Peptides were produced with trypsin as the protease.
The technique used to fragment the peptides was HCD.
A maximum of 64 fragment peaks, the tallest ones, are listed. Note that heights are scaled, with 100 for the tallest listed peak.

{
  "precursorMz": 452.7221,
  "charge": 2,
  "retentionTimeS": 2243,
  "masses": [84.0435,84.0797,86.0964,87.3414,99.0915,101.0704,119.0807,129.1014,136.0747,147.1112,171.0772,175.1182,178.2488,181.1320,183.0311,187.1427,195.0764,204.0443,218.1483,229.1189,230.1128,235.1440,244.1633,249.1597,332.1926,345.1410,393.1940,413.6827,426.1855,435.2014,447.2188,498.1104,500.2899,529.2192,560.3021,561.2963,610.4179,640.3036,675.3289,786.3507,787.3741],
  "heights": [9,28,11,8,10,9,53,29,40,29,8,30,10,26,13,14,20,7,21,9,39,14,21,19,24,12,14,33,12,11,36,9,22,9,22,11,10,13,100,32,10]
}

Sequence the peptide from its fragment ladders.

With a charge of 2+, the precursor at m/z 452.7221 amounts to 903.430 Da as a neutral molecule.

y series (read from the C-terminus; start 19.018, water plus a proton):
y1 147.1112: +128.0934 = K
y2 218.1483: +71.0371 = A
y3 332.1926: +114.0443 = N
y4 447.2188: +115.0262 = D
y5 560.3021: +113.0833 = L/I
y6 675.3289: +115.0268 = D
Last y ion to MH+: 229.11 = a gap that could be Q + T

b ladder from the N-terminus, baseline proton = 1.007:
b2 230.1128: +229.1055 = a gap that could be Q + T
b3 345.1410: +115.0282 = D

Combined: <gap 229.1055>DLDNAK. These steps give only the mass of each gap. L stands for leucine or isoleucine, which have the same mass.

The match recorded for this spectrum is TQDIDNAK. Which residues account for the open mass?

229.1055 Da is TQ, whose residues add up to 229.106.
The peptide's calculated mass is 903.430 Da.

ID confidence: 99%
Fragment assignments:
- 147.1112: y1+
- 218.1483: y2+
- 332.1926: y3+
- 447.2188: y4+
- 560.3021: y5+
- 675.3289: y6+
- 230.1128: b2+
- 345.1410: b3+
- 129.1014: y1-H2O+
- 393.1940: y7-H2O++
- 84.0435: Q-NH3 immonium
- 84.0797: K-NH3 immonium
- 86.0964: L/I immonium
- 101.0704: Q immonium